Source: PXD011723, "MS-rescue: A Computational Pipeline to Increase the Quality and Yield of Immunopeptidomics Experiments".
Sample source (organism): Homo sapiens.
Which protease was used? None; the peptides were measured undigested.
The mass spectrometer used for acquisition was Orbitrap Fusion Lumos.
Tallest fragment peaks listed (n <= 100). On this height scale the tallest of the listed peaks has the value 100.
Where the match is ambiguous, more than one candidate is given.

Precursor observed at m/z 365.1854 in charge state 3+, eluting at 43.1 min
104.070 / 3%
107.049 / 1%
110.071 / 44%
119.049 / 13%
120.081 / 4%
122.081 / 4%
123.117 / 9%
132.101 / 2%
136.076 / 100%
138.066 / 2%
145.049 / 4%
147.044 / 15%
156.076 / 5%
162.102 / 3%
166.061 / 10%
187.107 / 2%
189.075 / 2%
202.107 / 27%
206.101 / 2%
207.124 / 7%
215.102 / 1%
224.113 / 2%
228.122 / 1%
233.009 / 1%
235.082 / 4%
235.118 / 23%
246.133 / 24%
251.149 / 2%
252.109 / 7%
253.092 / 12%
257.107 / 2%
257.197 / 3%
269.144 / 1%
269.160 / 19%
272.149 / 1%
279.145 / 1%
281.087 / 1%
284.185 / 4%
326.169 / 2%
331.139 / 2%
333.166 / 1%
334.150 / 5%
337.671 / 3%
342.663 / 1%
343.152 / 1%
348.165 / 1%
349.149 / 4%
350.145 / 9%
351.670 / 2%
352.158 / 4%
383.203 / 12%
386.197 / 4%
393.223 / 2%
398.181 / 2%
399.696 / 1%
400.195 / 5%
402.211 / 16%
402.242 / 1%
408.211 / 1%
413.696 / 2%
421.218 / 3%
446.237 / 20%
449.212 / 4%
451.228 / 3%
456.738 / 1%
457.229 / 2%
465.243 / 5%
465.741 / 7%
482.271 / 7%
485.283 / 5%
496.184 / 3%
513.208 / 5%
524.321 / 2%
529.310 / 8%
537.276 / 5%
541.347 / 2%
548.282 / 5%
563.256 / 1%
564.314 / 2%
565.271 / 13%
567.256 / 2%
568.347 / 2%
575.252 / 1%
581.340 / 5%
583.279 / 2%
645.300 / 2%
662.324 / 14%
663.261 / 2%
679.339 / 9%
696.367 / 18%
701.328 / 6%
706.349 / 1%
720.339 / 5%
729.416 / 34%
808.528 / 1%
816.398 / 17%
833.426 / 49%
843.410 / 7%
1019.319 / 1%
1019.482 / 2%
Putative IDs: {"YPHDVVNHL": "very high, 99%"}
Modified residues: none
Monoisotopic mass: 1092.5352 Da
Error: -0.8 ppm
Explained intensity: 55%
Cleavages seen: 8 of 8
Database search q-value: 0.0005
Observed mass: 1092.534 Da
Annotation: 132.101 y(1), 269.160 y(2), 383.203 y(3), 482.271 y(4), 581.340 y(5), 696.367 y(6), 833.426 y(7), 465.741 y(8)^2+, 398.181 b(3), 513.208 b(4), 257.107 b(4)^2+, 251.149 y(2)-18, 465.243 y(4)-17, 564.314 y(5)-17, 679.339 y(6)-17, 816.398 y(7)-17, 408.211 y(7)-18^2+, 456.738 y(8)-18^2+, 457.229 y(8)-17^2+, 187.107 int. DV-28, 207.124 int. PH-28, 215.102 int. DV, 224.113 int. NH-28, 235.118 int. PH, 252.109 int. NH, 253.092 int. HD, 350.145 int. PHD, 352.158 int. HDV, 449.212 int. PHDV, 451.228 int. HDVV, 548.282 int. PHDVV, 662.324 int. PHDVVN, 110.071 H immonium, 136.076 Y immonium